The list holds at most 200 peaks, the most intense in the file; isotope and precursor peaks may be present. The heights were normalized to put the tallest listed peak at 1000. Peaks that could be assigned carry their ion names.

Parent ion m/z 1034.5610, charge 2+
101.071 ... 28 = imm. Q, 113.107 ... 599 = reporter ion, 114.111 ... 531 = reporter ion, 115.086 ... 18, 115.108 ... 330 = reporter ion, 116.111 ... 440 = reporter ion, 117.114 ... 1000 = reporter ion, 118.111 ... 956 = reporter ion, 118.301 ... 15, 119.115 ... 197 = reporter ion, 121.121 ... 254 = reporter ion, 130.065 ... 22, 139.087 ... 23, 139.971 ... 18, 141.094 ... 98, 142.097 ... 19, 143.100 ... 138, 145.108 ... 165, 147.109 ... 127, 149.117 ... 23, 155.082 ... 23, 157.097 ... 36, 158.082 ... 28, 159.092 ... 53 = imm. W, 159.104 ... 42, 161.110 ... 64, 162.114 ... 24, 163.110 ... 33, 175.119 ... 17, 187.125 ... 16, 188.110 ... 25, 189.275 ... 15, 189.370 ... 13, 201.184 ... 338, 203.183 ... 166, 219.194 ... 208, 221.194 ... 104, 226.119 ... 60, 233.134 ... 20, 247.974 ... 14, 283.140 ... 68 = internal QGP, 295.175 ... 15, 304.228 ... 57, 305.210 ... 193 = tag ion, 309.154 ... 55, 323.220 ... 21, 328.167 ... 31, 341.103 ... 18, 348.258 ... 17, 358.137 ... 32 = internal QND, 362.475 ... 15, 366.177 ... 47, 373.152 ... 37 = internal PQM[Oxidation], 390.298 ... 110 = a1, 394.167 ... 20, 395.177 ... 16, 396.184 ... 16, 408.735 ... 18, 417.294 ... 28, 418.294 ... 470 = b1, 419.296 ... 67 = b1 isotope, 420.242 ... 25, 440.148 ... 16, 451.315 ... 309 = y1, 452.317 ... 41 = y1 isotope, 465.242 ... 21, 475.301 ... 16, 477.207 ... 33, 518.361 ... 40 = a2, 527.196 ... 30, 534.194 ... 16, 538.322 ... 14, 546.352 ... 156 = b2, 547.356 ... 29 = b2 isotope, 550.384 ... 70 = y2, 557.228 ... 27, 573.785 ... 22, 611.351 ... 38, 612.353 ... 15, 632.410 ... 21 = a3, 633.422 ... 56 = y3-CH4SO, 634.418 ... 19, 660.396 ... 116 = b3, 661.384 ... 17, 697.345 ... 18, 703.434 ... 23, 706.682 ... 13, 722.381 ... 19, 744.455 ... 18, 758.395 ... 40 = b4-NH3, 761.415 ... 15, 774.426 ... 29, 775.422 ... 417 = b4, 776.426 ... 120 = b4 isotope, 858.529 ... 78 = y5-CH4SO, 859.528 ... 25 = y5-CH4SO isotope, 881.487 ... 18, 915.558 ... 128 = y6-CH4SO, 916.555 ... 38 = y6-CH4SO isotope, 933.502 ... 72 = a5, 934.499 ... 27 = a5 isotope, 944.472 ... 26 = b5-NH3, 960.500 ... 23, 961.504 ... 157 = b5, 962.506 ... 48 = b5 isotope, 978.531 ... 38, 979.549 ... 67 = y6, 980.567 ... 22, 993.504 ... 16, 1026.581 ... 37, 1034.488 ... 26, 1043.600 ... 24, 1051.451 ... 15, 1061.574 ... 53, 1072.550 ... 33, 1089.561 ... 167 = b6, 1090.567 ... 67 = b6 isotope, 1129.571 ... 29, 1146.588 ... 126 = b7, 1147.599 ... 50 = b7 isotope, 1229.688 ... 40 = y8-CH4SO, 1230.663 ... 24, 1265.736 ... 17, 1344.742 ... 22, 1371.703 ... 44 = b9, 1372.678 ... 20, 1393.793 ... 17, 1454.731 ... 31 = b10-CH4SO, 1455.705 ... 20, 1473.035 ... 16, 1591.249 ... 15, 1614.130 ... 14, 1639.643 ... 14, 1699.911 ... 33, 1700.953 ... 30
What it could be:
  [iTRAQ8plex]-IQNDWQGPQM[Oxidation]VK[iTRAQ8plex]	very high
PTMs: an iTRAQ 8-plex tag on the N-terminus, oxidation on M10 and an iTRAQ 8-plex tag on K12 | Monoisotopic mass: 2067.1033 Da | Precursor error: +2.0 ppm | Matched intensity: 71% | Source protein: Uncharacterized protein (PTTT1_LOCUS5717, A0A8J9SW73) | Organism: Phaeodactylum tricornutum | Neutral mass: 2067.107 Da | Order not shown by the fragments: P8-Q9

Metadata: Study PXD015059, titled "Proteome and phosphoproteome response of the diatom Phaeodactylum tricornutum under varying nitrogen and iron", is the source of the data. The sample was obtained from Phaeodactylum tricornutum. Conditions of this sample: material: cells. Digestion of the proteins employed trypsin. What were the spectra measured on? LTQ Orbitrap Velos.